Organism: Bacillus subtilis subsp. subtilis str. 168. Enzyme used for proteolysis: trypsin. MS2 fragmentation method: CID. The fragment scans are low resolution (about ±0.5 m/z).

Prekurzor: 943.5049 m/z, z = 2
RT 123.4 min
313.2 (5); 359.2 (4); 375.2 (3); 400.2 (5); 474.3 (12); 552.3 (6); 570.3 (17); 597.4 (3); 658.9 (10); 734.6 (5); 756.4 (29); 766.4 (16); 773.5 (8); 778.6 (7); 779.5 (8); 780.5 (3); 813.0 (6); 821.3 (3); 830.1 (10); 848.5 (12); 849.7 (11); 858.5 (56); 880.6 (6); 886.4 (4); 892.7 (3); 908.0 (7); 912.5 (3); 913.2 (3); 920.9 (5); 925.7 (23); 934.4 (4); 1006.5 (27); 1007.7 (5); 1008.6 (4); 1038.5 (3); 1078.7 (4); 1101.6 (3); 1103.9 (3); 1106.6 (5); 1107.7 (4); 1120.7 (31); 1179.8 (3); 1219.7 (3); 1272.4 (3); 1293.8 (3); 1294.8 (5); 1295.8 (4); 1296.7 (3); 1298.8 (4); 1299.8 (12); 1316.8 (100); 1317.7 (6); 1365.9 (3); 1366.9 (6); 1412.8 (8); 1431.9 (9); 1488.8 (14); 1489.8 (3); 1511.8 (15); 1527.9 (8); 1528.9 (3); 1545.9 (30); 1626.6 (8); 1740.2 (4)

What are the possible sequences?
1. AVGIGGDPVNGTNFIDVLK (99%)

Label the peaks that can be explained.
313.2 a(4); 359.2 y(3); 474.3 y(4); 552.3 b(7)-H2O; 570.3 b(7); 658.9 y(12)(2+); 734.6 y(6); 766.4 b(9); 773.5 y(15)(2+); 830.1 y(16)(2+); 848.5 y(7); 858.5 y(17)(2+); 880.6 b(10); 908.0 y(18)(2+); 1006.5 y(9); 1007.7 y(9) 13C; 1038.5 b(12); 1120.7 y(10); 1219.7 y(11); 1298.8 y(12)-H2O; 1299.8 b(14) or y(12)-NH3; 1316.8 y(12); 1317.7 y(12) 13C; 1412.8 b(15); 1431.9 y(13); 1488.8 y(14); 1489.8 y(14) 13C; 1527.9 b(16); 1545.9 y(15)

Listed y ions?
y3, y4, y6, y7, y9, y10, y11, y12, y13, y14, y15, y16, y17 and y18.